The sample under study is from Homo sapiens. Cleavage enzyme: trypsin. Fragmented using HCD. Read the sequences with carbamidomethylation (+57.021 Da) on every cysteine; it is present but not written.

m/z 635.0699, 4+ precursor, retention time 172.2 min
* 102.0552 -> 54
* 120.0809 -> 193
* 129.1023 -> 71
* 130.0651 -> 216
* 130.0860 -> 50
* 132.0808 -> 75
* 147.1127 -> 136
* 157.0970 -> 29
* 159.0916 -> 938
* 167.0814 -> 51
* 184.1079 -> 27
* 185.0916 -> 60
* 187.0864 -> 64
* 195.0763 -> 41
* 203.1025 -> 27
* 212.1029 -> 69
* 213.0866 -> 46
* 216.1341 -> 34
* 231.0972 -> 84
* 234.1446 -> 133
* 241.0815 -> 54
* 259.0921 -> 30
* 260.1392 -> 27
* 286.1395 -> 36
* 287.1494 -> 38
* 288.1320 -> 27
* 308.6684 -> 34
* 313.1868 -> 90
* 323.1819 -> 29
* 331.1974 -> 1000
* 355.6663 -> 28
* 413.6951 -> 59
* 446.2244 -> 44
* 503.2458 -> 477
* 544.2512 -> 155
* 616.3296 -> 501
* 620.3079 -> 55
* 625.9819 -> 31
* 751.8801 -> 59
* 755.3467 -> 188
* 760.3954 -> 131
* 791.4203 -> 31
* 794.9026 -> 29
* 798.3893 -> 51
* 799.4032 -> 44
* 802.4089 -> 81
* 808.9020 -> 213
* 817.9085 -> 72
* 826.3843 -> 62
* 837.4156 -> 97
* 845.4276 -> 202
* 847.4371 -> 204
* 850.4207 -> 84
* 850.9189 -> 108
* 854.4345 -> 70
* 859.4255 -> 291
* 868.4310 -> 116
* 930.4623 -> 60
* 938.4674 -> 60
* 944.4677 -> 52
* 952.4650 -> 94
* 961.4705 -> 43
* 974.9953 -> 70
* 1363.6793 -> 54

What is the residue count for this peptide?
21 amino acid residues.

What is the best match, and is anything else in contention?
EEFRPNAPYRIFNTWLGDPSK (near certain)

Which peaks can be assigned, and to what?
147.1127 -> y1 +K, 234.1446 -> y2 +S, 331.1974 -> y3 +P, 446.2244 -> y4 +D, 503.2458 -> y5 +G, 616.3296 -> y6 +L, 308.6684 -> y6++, 802.4089 -> y7 +W, 847.4371 -> y14++, 760.3954 -> y19+++, 259.0921 -> b2 +EE, 817.9085 -> b13++, 868.4310 -> b14++ +T, 961.4705 -> b15++ +W, 129.1023 -> y1-H2O, 130.0860 -> y1-NH3, 216.1341 -> y2-H2O, 313.1868 -> y3-H2O, 157.0970 -> y3-H2O++, 241.0815 -> b2-H2O, 544.2512 -> b4-H2O, 755.3467 -> b6-H2O, 826.3843 -> b7-H2O, 413.6951 -> b7-H2O++, 751.8801 -> b12-H2O++, 808.9020 -> b13-H2O++, 859.4255 -> b14-H2O++, 952.4650 -> b15-H2O++, 102.0552 -> a1, 231.0972 -> a2, 167.0814 -> internal-PS-H2O, 184.1079 -> internal-PN-CO, 185.0916 -> internal-PS, 212.1029 -> internal-PN, 213.0866 -> internal-DP, 260.1392 -> internal-TW-CO, 286.1395 -> internal-LGD, 288.1320 -> internal-TW, 791.4203 -> internal-PYRIFN, 120.0809 -> immonium F, 159.0916 -> immonium W